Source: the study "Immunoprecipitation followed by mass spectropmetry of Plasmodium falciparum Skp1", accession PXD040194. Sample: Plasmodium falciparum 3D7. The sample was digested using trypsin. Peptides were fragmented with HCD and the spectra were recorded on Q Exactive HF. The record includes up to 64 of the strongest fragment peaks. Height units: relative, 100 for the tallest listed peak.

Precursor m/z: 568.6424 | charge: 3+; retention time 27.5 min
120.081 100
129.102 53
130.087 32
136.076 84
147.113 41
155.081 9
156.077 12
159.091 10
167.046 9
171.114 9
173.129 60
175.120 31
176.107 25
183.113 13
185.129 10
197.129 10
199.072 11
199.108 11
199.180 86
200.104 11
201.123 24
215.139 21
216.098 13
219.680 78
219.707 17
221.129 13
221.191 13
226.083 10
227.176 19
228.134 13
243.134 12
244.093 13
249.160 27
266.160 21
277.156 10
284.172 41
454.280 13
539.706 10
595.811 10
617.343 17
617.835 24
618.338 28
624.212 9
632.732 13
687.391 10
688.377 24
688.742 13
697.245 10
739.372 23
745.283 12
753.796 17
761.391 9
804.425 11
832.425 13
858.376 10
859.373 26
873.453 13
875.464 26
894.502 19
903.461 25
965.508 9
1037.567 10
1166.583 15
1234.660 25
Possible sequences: unassigned